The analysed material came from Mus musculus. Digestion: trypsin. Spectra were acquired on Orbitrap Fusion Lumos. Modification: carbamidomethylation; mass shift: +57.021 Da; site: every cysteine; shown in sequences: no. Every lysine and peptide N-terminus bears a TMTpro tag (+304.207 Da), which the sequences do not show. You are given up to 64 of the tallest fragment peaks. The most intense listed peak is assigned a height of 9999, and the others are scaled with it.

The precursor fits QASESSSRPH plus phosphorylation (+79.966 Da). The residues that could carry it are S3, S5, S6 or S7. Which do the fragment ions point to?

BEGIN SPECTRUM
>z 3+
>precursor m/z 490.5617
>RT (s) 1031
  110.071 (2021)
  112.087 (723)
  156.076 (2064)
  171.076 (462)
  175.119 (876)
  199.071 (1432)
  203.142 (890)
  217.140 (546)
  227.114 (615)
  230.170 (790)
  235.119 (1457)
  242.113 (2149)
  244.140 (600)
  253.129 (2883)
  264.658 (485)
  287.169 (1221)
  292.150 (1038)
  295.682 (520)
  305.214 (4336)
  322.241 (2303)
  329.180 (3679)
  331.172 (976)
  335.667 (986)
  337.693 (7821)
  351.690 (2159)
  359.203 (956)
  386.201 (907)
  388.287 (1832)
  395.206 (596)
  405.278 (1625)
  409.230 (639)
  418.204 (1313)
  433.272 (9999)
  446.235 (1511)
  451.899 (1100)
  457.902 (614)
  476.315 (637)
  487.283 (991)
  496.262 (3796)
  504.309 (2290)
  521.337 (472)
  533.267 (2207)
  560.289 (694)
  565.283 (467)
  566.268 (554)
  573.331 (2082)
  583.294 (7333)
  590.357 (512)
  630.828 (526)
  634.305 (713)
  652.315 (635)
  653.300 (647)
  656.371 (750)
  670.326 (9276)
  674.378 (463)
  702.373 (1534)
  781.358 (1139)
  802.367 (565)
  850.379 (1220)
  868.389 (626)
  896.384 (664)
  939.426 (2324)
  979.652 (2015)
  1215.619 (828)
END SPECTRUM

y(6)²⁺ at 335.667 and y(6) at 670.326 will fit S3 but will not fit S5. For y(5)²⁺ at 292.150, y(5) at 583.294 and y(6) at 670.326, S3 gives a match and placement on S6 gives none. Compatible with y(4) at 496.262, y(5) at 583.294 and y(6) at 670.326: S3. Not compatible: S7. Site assignment: S3 (QAS[Phospho]ESSSRPH).

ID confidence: almost certain, 99%
Fragment ions:
m/z 433.27: b(1)
m/z 670.33: y(6)
m/z 583.29: y(5)
m/z 305.21: whole tag
m/z 496.26: y(4)
m/z 253.13: y(2)
m/z 939.43: y(9)-H3PO4
m/z 504.31: b(2)
m/z 573.33: b(3)-H3PO4
m/z 156.08: y(1)
m/z 110.07: H immonium
m/z 405.28: a(1)
m/z 702.37: b(4)-H3PO4
m/z 235.12: y(2)-H2O
m/z 418.20: SSSR internal
m/z 781.36: y(7)-H2O
m/z 292.15: y(5)²⁺
m/z 487.28: b(2)-NH3
m/z 335.67: y(6)²⁺
m/z 331.17: SSR internal
m/z 112.09: R-NH3 immonium
m/z 560.29: b(8)-H3PO4²⁺
m/z 653.30: b(3)-H2O
m/z 409.23: y(3)
m/z 476.32: a(2)
m/z 652.32: y(6)-H2O
m/z 868.39: y(8)-H3PO4
m/z 457.90: precursor-H3PO4³⁺
m/z 244.14: SR internal
m/z 566.27: y(5)-NH3
m/z 565.28: y(5)-H2O